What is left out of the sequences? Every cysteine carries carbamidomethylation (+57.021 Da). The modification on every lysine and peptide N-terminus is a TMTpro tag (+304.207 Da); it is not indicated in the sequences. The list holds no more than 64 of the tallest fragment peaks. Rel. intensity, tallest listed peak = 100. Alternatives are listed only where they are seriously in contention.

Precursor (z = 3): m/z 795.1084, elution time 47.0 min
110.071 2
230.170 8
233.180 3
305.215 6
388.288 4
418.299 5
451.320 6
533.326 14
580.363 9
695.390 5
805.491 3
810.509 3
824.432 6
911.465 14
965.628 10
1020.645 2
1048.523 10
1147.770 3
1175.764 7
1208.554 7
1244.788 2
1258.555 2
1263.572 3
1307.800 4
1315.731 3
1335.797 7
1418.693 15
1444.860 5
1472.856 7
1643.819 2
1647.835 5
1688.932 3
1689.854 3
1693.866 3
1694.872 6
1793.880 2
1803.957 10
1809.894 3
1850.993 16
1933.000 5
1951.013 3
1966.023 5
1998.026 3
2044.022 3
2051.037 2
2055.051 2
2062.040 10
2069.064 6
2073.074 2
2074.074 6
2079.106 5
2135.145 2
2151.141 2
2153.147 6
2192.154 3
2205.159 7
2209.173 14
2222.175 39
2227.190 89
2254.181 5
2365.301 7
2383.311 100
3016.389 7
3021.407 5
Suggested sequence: IDKPLCHSEDEK - 0.99
Elemental formula: C85[13C]21H174N20[15N]6O32S | Precursor mass error: -0.0 ppm | Bond coverage: 10 of 11
Ions assigned:
- 451.320: y1 +K
- 580.363: y2 +E
- 695.390: y3 +D
- 824.432: y4 +E
- 911.465: y5 +S
- 1048.523: y6 +H
- 1208.554: y7 +C
- 1418.693: y9 +PL
- 1850.993: y10 +K
- 1966.023: y11 +D
- 418.299: b1 +I
- 533.326: b2 +D
- 965.628: b3 +K
- 1175.764: b5 +PL
- 1335.797: b6 +C
- 1472.856: b7 +H
- 1688.932: b9 +SE
- 1803.957: b10 +D
- 1933.000: b11 +E
- 1147.770: a5
- 1307.800: a6
- 1444.860: a7
- 2383.311: parent
- 110.071: imm. H
- 305.215: tag ion

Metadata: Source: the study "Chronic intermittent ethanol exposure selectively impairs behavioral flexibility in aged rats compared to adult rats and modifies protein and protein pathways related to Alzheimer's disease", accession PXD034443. The sample was sourced from Rattus norvegicus. Sample conditions: material: hippocampus; time: young adult (8 weeks old at start); tmt mix: ethanol gavage and water gavage rats; fraction: 2. Enzyme used for proteolysis: trypsin. Which instrument? Q Exactive HF.